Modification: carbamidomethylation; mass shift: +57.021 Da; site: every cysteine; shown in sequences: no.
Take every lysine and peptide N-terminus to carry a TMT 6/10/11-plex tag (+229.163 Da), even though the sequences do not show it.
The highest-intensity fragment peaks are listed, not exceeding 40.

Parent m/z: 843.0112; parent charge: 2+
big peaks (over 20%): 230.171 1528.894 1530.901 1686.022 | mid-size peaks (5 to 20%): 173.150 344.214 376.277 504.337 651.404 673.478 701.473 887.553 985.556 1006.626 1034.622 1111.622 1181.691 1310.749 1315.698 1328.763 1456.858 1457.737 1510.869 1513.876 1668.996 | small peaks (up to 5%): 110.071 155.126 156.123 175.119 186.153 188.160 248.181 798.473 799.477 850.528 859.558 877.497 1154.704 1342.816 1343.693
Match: NKWFFQK
Probability correct: 99%
Chemical formula: C74[13C]12H128N15[15N]3O16; Calculated mass: 1684.0069 Da; Error: +0.5 ppm; Share of listed intensity explained: 38%; Protein match: Large ribosomal subunit protein eL27 (RPL27, P61353); Location: 127-133; Order not fixed by the main ion series: none
Peak assignments: y1 +K 376.28 | y2 +Q 504.34 | y3 +F 651.40 | y4 +F 798.47 | b1 +N 344.21 | b2 +K 701.47 | b3 +W 887.55 | b4 +F 1034.62 | b5 +F 1181.69 | a2 673.48 | a3 859.56 | a4 1006.63 | tag ion 230.17

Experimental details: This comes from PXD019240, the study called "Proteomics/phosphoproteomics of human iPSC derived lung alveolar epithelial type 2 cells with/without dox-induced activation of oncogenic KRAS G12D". Sample from Homo sapiens. Conditions of this sample: strain: iPSC line with NKX2-1 GFP and SFTPC tdTomato reporters; material: iPSC-derived alveolar epithelial type 2 cells; genotype: doxycycline-inducible KRAS G12D in AAVS1; extract: whole proteome; tmt mix: doxycycline vs vehicle. The enzyme used for digestion was trypsin. Spectrometer: Q Exactive HF-X. Fragments with a clear isotope pattern were recalculated as singly charged ions.